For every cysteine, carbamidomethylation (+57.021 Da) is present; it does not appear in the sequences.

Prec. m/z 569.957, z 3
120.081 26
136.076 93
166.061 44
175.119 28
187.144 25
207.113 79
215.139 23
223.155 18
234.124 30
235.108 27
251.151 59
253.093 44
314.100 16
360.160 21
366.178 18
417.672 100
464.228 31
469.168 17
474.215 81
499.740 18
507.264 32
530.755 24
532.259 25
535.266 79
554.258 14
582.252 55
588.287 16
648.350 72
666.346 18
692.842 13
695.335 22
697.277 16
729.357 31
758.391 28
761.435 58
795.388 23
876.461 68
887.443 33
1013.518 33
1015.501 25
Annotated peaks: y1 at 175.119, a2 at 223.155, b2 at 251.151, int HD at 253.093, b3 at 366.178, y4 at 464.228, int HDSE at 469.168, b8^2 at 474.215, y9^2 at 507.264, b9^2 at 530.755, y14^3 at 532.259, y5 at 535.266, a5 at 554.258, b5 at 582.252, y6 at 648.350, b6 at 695.335, y13^2 at 729.357, y7 at 761.435, y8 at 876.461, y9 at 1013.518
Shortlist: {"IHDSEIHDLLAMASR": 0.99}
Mods: none; Theoretical neutral mass: 1706.8410 Da; Bonds covered: 11 of 14; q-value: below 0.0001; Measured neutral mass: 1706.849 Da
Further peaks fit a co-eluting peptide: AYELTLQEGLHFER (3+, m/z 569.29): b2 at 235.108, y4 at 588.287, y6 at 758.391, y7 at 887.443, y8 at 1015.501

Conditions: The runs appear to be proteomic (1 µg total) injections of what may be sand samples, possibly extracted with acetic acid. They fall into two groups (e1 and e2) with three runs each. The digest was prepared with trypsin. Spectra were acquired by HCD fragmentation.